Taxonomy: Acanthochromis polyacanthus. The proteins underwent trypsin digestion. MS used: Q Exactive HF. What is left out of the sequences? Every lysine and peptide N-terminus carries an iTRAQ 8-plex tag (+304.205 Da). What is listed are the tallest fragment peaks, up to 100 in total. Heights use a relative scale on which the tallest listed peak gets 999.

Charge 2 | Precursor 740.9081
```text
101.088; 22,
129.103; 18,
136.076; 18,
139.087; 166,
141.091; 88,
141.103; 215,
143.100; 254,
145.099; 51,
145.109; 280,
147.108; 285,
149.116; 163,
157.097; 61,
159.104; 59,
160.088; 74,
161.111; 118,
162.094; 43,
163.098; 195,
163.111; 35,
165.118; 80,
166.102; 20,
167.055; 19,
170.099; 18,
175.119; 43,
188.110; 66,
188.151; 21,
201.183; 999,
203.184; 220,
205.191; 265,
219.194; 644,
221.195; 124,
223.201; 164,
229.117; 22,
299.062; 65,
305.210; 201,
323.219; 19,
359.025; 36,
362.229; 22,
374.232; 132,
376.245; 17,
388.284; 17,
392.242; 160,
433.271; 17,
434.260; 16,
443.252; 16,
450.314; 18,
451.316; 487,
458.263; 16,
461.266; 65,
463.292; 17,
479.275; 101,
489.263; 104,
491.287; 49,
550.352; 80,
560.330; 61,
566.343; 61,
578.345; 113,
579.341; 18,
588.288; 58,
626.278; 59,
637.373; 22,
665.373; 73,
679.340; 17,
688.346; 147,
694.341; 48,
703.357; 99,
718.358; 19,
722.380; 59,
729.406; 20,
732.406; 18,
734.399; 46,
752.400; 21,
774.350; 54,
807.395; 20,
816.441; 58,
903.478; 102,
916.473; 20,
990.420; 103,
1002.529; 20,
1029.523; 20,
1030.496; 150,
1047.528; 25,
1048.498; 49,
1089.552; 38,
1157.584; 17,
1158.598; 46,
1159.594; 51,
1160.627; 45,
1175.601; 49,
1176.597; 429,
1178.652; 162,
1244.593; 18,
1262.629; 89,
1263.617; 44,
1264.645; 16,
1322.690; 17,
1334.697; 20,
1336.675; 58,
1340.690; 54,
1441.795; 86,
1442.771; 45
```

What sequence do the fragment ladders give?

The precursor is at m/z 740.9081, its charge is 2+, and its neutral mass is 1479.802 Da.

y ladder as read from the C-terminus, with water plus a proton (19.018) as the base:
y1 451.316: +432.298 = K(+304.21)
y2 566.343: +115.027 = D
y3 729.406: +163.063 = Y
y4 816.441: +87.035 = S
y5 903.478: +87.037 = S
y6 1002.529: +99.051 = V
Whole peptide (MH+) minus the last y ion: 478.28 = a mass that would fit S + S, after taking off the terminal +304.21

b series, N-terminal end first, starting from the mass of a proton (1.007):
b1 392.242: +391.235 = S with the terminal +304.21
b2 479.275: +87.033 = S
b3 578.345: +99.070 = V
b4 665.373: +87.028 = S
b5 752.400: +87.027 = S
b7 1030.496: +278.096 = a gap (could be D + Y, or F + M, in either order)
End of the b ladder to MH+ - H2O: 432.30 = K(+304.21)

The peptide comes out as SSVSSYDK, calculated mass 1479.803 Da.

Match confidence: 0.99
Ions assigned:
ion	m/z
imm(Y)	136.076
whole tag	305.210
b1	392.242
y1	451.316
b2-18	461.266
b2	479.275
a3	550.352
b3-18	560.330
y2	566.343
b3	578.345
b4	665.373
y3	729.406
b5-18	734.399
b5	752.400
y4	816.441
y5	903.478
y6	1002.529
b7	1030.496